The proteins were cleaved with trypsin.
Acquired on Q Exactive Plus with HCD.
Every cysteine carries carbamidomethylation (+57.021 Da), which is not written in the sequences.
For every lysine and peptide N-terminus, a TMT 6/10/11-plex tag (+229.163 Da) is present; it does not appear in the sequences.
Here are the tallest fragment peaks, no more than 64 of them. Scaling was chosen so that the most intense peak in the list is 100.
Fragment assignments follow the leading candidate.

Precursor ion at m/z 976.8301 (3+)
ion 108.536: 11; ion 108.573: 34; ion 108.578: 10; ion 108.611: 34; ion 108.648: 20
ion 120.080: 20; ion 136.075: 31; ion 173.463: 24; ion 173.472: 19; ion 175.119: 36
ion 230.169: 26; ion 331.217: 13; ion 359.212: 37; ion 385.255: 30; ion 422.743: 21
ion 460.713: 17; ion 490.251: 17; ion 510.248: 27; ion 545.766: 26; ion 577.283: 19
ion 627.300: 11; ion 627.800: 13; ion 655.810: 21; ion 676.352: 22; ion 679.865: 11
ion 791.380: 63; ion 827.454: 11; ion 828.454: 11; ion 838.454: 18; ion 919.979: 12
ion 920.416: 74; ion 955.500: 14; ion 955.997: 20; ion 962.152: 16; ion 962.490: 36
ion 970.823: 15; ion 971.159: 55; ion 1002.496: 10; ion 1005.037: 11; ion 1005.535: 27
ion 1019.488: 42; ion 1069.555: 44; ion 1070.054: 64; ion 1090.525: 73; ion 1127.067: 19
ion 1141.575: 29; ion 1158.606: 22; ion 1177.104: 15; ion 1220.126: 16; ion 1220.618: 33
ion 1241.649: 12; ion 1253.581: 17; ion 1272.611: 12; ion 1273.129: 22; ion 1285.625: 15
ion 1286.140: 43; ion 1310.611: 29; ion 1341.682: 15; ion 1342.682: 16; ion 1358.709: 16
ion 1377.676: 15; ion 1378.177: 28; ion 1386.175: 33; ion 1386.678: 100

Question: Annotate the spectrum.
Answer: 920.416 = b6; 1090.525 = b8; 1070.054 = y19^2 M+1; 791.380 = b5; 971.159 = precursor-NH3^3; 1069.555 = y19^2; 1019.488 = b7; 359.212 = b1; 175.119 = y1; 1220.618 = y22^2 M+1; 136.075 = Y immonium; 385.255 = y3; 1141.575 = y10-NH3; 1310.611 = b10; 1378.177 = b23^2 M+1; 1005.535 = y18^2 M+1; 230.169 = tag ion; 676.352 = b4; 1158.606 = y10; 422.743 = y7^2; 955.997 = y17^2 M+1; 120.080 = F immonium; 577.283 = b3; 1127.067 = y20^2; 838.454 = y15^2; 1253.581 = b9; 490.251 = b2; 1358.709 = y12; 1220.126 = y22^2; 1342.682 = y12-NH3 M+1; 1285.625 = y23^2; 970.823 = precursor-H2O^3; 1341.682 = y12-NH3; 1377.676 = b23^2; 955.500 = y17^2; 331.217 = a1; 1272.611 = b21^2; 919.979 = y16^2; 828.454 = y7-NH3 M+1; 1005.037 = y18^2; 827.454 = y7-NH3; 679.865 = y12^2

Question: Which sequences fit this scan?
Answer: EMSVDEVAYGFLTVANEAMTRPIR - high

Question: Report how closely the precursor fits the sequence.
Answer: By calculation the m/z is 976.8314, which means an error of -1.3 ppm.